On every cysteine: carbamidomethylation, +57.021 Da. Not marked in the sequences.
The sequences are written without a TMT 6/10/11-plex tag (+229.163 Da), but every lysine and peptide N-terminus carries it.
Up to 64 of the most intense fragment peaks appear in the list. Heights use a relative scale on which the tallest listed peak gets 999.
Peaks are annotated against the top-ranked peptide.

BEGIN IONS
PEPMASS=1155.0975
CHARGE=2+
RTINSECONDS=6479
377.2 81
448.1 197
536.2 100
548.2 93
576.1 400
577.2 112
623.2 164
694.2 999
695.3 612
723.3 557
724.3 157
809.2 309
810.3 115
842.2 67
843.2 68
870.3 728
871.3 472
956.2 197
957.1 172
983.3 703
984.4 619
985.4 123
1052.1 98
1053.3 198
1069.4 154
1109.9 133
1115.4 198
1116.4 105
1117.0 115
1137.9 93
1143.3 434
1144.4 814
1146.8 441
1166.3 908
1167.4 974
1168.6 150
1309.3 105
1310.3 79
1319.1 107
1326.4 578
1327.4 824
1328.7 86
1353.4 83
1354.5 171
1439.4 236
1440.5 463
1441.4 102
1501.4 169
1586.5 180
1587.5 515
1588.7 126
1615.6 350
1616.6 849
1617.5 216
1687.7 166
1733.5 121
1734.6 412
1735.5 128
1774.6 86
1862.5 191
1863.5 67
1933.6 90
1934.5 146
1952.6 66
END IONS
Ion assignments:
mz,ion
536.2,y2+
623.2,y3+
694.2,y4+
809.2,y5+
956.2,y6+
1069.4,y7+
1166.3,y8+
1326.4,y9+
1439.4,y10+
1586.5,y11+
377.2,b1+
448.1,b2+
576.1,b3+
723.3,b4+
870.3,b5+
983.3,b6+
1143.3,b7+
1353.4,b9+
1615.6,b11+
1933.6,b14+
1309.3,y9-NH3+
548.2,a3+
842.2,a5+
1115.4,a7+
1146.8,parent-NH3++
577.2,b3+ isotope
724.3,b4+ isotope
810.3,y5+ isotope
871.3,b5+ isotope
1310.3,y9-NH3+ isotope
Rank 1: FAQFFLCPLFDASCK (confidence 99%)
Modified residues: only the fixed ones
Calculated mass: 2308.1790 Da
Precursor mass error: +0.6 ppm
Share of listed intensity explained: 50%
Bonds covered: 14 of 14
Protein: Insulin-degrading enzyme (Ide, Q8CGB9)
Taxon: Mus musculus

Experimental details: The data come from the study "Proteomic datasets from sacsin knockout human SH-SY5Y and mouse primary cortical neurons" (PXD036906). The biological material was derived from Mus musculus. Protein cleavage by trypsin. Fragmented by CID. Fragment masses are of low resolution, good to about 0.5 m/z.